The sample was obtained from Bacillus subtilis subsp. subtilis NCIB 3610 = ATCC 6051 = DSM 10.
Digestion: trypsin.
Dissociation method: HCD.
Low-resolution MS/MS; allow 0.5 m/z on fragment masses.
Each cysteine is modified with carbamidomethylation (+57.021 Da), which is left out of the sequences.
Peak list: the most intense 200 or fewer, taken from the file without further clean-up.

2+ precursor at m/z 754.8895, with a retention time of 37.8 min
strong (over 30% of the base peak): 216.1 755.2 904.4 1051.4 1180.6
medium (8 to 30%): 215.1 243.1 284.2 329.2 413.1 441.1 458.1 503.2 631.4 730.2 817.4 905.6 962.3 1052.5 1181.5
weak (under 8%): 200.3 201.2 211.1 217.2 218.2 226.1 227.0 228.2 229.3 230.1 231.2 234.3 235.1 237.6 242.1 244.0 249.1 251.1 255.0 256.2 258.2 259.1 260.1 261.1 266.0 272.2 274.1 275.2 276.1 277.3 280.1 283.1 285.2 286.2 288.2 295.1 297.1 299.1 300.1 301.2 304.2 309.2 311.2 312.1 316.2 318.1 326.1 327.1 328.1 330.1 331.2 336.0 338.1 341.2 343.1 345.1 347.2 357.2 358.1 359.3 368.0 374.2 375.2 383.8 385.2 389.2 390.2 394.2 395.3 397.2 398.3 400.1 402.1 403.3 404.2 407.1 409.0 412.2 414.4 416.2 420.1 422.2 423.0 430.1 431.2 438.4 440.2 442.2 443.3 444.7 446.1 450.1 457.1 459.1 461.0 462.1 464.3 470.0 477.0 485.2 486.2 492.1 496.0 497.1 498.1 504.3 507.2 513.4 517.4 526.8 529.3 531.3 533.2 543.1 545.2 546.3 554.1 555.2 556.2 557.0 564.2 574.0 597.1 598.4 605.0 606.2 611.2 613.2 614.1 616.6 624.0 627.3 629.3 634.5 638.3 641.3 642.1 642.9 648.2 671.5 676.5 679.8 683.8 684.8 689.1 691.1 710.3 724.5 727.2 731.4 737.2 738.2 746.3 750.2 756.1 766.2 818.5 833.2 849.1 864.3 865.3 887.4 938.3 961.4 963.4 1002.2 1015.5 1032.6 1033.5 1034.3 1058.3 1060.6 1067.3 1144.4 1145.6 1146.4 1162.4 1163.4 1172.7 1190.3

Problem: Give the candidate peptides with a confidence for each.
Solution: TNIEFSSVQTNLR (prob. 99%)

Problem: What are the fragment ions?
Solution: 216.1 -> b(2); 1051.4 -> y(9); 904.4 -> y(8); 1180.6 -> y(10); 631.4 -> y(5); 1052.5 -> y(9) iso1; 817.4 -> y(7); 905.6 -> y(8) iso1; 1181.5 -> y(10) iso1; 329.2 -> b(3); 730.2 -> y(6); 503.2 -> y(4); 458.1 -> b(4); 441.1 -> b(4)-NH3; 818.5 -> y(7) iso1; 402.1 -> y(3); 288.2 -> y(2); 731.4 -> y(6) iso1; 504.3 -> y(4) iso1; 440.2 -> b(4)-H2O; 430.1 -> a(4); 459.1 -> b(4) iso1; 1033.5 -> y(9)-H2O; 442.2 -> b(4)-NH3 iso1

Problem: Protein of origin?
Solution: Putative tyrosine-protein kinase YveL (yveL, P71051), residues 33 to 45.

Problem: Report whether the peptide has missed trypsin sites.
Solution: Missed sites: 0.

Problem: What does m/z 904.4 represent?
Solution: Peak m/z 904.4 -> y(8): the last 8 residues (SSVQTNLR), charge 1+.